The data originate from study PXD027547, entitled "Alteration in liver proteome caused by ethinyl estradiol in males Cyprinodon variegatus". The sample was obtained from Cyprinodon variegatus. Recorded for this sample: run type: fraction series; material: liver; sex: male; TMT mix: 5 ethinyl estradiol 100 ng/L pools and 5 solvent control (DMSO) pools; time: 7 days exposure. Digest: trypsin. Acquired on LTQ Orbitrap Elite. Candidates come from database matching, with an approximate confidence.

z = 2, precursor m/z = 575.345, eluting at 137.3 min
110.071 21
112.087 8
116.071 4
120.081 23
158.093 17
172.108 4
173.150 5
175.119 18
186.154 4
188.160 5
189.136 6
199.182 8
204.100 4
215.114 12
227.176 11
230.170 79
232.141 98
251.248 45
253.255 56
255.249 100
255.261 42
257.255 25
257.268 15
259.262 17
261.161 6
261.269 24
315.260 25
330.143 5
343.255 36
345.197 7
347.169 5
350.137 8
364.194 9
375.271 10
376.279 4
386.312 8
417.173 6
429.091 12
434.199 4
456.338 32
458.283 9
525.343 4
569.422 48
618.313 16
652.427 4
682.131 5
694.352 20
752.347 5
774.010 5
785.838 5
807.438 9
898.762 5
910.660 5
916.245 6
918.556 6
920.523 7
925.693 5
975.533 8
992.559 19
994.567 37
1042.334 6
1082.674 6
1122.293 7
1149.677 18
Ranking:
- [+229.1629]-LLLFSDGR (very high, 99%)
Intensity explained: 44%
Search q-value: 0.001
Protein's organism: Cyprinodon variegatus
Residues the ladder does not order: none
Ions assigned: imm. R-NH3 at 112.09 | imm. F at 120.08 | y1-NH3+ at 158.09 | y1+ at 175.12 | y2-NH3+ at 215.11 | whole tag at 230.17 | y2+ at 232.14 | a1+ at 315.26 | y3-NH3+ at 330.14 | b1+ at 343.26 | y3+ at 347.17 | int(FSD) at 350.14 | y4-NH3+ at 417.17 | y4+ at 434.20 | b2+ at 456.34 | b3+ at 569.42 | y6+ at 694.35 | y7+ at 807.44 | b6+ at 918.56 | precursor+ at 1149.68